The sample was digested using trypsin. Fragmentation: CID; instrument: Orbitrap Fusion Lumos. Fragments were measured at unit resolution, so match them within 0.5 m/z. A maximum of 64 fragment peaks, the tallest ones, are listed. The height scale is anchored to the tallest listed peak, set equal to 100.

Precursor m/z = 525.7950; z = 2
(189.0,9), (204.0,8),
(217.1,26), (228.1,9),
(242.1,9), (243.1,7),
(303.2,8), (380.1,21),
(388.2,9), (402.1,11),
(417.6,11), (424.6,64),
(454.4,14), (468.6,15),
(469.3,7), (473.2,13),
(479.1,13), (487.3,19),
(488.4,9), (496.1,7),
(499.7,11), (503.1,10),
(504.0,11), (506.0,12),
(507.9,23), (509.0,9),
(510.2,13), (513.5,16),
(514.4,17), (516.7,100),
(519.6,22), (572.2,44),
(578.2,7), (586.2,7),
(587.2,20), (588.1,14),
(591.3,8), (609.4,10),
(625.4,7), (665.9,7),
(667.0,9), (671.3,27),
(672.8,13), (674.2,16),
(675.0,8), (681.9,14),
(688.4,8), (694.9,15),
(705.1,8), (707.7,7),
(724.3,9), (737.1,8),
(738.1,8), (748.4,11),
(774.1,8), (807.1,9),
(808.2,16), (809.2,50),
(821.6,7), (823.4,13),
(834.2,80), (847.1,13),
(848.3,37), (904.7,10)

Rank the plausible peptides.
SEYVVAVVGK
ID confidence: confident
Runners-up: none in contention

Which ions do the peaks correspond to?
516.7 [precursor-H2O 2+], 834.2 [y8], 572.2 [y6], 671.3 [y7], 217.1 [b2], 380.1 [b3], 847.1 [b8], 479.1 [b4], 473.2 [y5], 402.1 [y4], 748.4 [b7], 189.0 [a2], 204.0 [y2], 303.2 [y3], 578.2 [b5]

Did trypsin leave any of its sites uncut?
Missed sites: 0.

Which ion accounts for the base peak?
m/z 516.7: precursor-H2O 2+, the whole peptide after loss of water.

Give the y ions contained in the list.
y2, y3, y4, y5, y6, y7 and y8.

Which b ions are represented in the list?
b2, b3, b4, b5, b7 and b8.